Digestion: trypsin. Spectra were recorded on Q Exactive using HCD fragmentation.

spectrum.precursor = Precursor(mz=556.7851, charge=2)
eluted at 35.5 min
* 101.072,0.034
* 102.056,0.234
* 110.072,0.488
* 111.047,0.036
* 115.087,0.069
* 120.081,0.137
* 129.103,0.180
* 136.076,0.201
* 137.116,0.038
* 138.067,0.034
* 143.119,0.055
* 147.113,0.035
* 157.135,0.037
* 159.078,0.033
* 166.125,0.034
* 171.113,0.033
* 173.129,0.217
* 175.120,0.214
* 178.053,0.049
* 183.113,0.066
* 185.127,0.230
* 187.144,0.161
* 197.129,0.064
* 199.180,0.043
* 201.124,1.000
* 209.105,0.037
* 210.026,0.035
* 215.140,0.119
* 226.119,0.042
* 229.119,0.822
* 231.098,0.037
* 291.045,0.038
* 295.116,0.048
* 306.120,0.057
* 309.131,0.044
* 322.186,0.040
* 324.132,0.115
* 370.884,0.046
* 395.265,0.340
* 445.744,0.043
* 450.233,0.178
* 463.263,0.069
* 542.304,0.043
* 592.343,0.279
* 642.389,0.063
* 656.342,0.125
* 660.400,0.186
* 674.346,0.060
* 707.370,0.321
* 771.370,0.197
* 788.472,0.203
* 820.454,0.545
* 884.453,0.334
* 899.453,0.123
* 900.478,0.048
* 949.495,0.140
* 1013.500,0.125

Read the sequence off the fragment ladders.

The precursor, m/z 556.7851 with charge state 2+, has neutral mass 1111.556 Da.

y series, C-terminal end first, starting from the mass of water plus a proton (19.018):
y1 185.127: +166.109 = R(+10.01)
y3 395.265: +210.138 = possibly L/I + P (order not shown)
y4 542.304: +147.039 = M(+15.99)
y5 656.342: +114.038 = N
y6 771.370: +115.028 = D
y7 884.453: +113.083 = L/I
y8 1013.500: +129.047 = E
Difference between MH+ and the last y ion: 99.06 = V

These singly charged ions give only part of the sequence: VELDNM(+15.99)[210.138 Da]R(+10.01). Each L may be isoleucine.

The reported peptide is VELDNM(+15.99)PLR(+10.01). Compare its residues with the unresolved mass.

210.138 = PL (calculated 210.137)
Total: 1111.557 Da calculated, 1111.556 Da from the precursor.

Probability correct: 0.99
Peak annotations:
- 102.056: E immonium
- 185.127: y(1)
- 201.124: a(2)
- 229.119: b(2)
- 395.265: y(3)
- 542.304: y(4)
- 592.343: y(5)-CH4SO
- 656.342: y(5)
- 707.370: y(6)-CH4SO
- 771.370: y(6)
- 820.454: y(7)-CH4SO
- 884.453: y(7)
- 949.495: y(8)-CH4SO
- 1013.500: y(8)